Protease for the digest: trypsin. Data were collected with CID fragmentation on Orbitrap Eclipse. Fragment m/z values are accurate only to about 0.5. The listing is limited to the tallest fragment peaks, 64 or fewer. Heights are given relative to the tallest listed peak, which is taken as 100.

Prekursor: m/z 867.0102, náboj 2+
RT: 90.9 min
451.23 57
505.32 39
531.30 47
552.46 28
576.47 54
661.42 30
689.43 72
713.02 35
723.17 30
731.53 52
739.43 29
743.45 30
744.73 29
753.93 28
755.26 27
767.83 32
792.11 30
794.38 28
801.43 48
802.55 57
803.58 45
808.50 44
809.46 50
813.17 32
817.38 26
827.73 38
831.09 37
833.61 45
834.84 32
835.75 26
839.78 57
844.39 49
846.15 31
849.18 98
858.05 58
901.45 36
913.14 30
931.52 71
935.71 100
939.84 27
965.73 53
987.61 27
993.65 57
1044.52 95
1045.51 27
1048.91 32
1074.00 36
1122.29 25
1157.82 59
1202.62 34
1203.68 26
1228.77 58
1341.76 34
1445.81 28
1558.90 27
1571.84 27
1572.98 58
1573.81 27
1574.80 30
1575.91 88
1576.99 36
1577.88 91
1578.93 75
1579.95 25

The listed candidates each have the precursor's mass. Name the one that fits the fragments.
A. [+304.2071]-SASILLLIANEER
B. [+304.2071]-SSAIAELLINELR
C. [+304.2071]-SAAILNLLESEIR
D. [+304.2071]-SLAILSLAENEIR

Option D. The number of matched b and y ions is 4 for A, 5 for B, 4 for C and 16 for D.

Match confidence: 0.99
Fragment ions:
- 505.32: b2
- 531.30: y4
- 576.47: b3
- 689.43: b4
- 731.53: y6
- 802.55: b5
- 844.39: y7
- 858.05: p-H2O²⁺
- 931.52: y8
- 1044.52: y9
- 1045.51: y9 isotope
- 1157.82: y10
- 1202.62: b9
- 1203.68: b9 isotope
- 1228.77: y11
- 1341.76: y12
- 1445.81: b11
- 1558.90: b12